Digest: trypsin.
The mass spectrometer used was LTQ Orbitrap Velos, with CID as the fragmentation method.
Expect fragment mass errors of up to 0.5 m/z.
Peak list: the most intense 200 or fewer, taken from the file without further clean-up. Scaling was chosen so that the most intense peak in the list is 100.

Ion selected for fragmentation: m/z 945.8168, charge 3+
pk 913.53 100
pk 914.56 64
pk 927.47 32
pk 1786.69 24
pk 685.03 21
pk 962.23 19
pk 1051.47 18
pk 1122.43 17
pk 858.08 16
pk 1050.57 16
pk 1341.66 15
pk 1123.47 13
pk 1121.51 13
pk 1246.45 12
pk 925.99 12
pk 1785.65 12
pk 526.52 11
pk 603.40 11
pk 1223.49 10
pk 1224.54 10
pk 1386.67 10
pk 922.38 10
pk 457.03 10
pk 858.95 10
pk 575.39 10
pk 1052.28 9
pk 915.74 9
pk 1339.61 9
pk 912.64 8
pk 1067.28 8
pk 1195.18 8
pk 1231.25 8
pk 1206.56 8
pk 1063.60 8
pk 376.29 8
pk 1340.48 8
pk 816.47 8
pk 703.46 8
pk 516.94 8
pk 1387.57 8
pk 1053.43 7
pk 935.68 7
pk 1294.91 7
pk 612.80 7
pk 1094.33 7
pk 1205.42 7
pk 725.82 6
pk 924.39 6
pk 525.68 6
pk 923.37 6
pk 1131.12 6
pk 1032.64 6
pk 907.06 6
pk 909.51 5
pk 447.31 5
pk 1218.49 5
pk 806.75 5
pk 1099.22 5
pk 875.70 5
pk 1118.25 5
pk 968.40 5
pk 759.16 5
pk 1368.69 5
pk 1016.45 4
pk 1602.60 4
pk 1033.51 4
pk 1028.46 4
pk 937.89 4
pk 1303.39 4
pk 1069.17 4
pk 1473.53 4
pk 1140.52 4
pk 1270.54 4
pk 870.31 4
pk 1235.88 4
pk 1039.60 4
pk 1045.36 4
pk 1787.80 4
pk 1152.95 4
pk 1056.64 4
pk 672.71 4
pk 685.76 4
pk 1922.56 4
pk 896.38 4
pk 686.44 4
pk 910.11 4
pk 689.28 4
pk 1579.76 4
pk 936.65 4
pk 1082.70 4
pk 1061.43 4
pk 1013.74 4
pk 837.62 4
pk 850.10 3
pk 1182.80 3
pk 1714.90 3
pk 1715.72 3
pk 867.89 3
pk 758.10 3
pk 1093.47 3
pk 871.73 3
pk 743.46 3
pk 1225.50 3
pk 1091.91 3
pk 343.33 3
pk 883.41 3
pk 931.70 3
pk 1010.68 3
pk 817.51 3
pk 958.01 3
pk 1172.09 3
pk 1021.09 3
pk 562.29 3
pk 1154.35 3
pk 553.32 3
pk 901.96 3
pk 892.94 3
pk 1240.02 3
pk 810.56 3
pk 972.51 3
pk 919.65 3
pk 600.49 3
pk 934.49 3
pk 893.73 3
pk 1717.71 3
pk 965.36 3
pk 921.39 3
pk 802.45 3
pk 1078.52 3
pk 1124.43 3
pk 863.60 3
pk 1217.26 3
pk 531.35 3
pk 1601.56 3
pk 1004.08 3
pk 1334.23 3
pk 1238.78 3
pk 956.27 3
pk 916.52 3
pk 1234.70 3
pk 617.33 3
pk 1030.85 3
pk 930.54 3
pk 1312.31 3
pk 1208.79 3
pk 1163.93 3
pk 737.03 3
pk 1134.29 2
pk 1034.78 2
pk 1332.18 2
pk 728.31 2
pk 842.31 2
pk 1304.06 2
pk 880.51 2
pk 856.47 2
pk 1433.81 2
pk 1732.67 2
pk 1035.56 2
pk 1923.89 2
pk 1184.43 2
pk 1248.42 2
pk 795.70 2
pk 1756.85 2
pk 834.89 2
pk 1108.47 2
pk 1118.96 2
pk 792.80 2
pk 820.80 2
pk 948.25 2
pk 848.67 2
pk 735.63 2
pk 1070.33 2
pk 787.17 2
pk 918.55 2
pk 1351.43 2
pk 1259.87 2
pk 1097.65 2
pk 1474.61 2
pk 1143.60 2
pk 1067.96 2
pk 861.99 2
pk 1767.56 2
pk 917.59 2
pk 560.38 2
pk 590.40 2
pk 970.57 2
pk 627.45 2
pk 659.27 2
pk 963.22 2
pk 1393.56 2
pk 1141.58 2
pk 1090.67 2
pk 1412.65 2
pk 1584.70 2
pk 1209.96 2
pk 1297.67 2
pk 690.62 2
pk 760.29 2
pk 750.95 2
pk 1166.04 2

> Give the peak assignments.
376.29 = y_1 | 447.31 = y_2 | 575.39 = y_3 | 703.46 = y_4 | 816.47 = y_5 | 913.53 = y_6 | 1050.57 = y_7 | 1121.51 = y_8 | 1234.70 = y_9 | 1246.45 = y_18++ | 922.38 = b_4 | 1051.47 = b_5 | 1122.43 = b_6 | 1223.49 = b_7 | 1386.67 = b_8 | 1473.53 = b_9 | 1601.56 = b_10 | 1785.65 = b_12 | 962.23 = b_13++ | 1067.28 = b_15++ | 1195.18 = b_17++ | 817.51 = y_5 iso1 | 914.56 = y_6 iso1 | 923.37 = b_4 iso1 | 1052.28 = b_5 iso1 | 1123.47 = b_6 iso1 | 1387.57 = b_8 iso1 | 1474.61 = b_9 iso1

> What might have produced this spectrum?
[TMT6plex]-DWC[Nethylmaleimide]YEATYSQLAHPIQQAK[TMT6plex], probability 99%

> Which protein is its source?
Mitochondrial import inner membrane translocase subunit TIM44 (Timm44, O35857), residues 341 to 359.

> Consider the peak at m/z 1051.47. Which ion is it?
Peak at m/z 1051.47, assigned b_5: the first 5 residues (DWCYE), charge 1+.

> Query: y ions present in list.
y1, y2, y3, y4, y5, y6, y7, y8, y9 and y18.